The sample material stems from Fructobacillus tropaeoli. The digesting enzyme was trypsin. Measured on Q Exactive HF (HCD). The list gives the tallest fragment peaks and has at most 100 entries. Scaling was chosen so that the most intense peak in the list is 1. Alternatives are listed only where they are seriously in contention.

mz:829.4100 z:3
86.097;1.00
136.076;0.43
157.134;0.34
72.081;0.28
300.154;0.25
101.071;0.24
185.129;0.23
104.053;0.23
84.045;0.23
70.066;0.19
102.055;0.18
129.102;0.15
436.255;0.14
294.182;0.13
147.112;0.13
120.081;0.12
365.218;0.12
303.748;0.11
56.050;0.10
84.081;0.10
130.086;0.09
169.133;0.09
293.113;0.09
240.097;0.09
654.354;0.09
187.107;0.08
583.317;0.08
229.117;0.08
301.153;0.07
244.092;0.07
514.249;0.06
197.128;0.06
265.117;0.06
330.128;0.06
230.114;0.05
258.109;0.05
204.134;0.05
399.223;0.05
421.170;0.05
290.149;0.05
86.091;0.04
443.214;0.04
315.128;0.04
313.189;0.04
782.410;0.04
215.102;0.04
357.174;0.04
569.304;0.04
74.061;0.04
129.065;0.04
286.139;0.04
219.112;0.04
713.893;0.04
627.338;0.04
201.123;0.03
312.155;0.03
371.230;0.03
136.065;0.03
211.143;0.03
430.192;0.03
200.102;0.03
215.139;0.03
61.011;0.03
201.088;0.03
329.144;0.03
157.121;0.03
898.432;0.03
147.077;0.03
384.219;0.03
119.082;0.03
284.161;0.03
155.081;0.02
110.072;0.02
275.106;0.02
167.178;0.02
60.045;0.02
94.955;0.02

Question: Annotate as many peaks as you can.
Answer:
| m/z | ion |
|---|---|
| 147.112 | y1 |
| 74.061 | y1++ |
| 294.182 | y2 |
| 365.218 | y3 |
| 436.255 | y4 |
| 583.317 | y5 |
| 654.354 | y6 |
| 782.410 | y7 |
| 185.129 | b2 |
| 300.154 | b3 |
| 399.223 | b4 |
| 514.249 | b5 |
| 627.338 | b6 |
| 129.102 | y1-H2O |
| 130.086 | y1-NH3 |
| 157.134 | a2 |
| 371.230 | a4 |
| 187.107 | internal-DV-CO |
| 197.128 | internal-LT-H2O |
| 200.102 | internal-QA |
| 201.088 | internal-AE |
| 201.123 | internal-LD-CO |
| 215.102 | internal-DV |
| 215.139 | internal-LT |
| 219.112 | internal-AF |
| 229.117 | internal-LD |
| 230.114 | internal-TQ |
| 240.097 | internal-EQ-H2O |
| 244.092 | internal-DQ |
| 258.109 | internal-EQ |
| 265.117 | internal-EY-CO |
| 290.149 | internal-AFA |
| 293.113 | internal-EY |
| 315.128 | internal-DQA |
| 329.144 | internal-QAE |
| 330.128 | internal-DVD |
| 357.174 | internal-QID |
| 421.170 | internal-YEQ |
| 430.192 | internal-TQAE |
| 443.214 | internal-LDVD |
| 72.081 | immonium V |
| 84.045 | immonium E-H2O |
| 84.081 | immonium K-NH3 |
| 86.097 | immonium L/I |
| 101.071 | immonium Q |
| 102.055 | immonium E |
| 120.081 | immonium F |
| 136.076 | immonium Y |

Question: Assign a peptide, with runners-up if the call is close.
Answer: {"ALDVDLTQAEYEQIDQAFAAFK": "99%"}

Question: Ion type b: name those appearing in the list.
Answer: b2, b3, b4, b5 and b6.

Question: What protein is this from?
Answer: Aldo/keto reductase family (PdxI) (R53137_KAKDMLNK_00488, A0ABM9MRF0), residues 286 to 307; the same sequence is also encoded elsewhere (other genes: 1).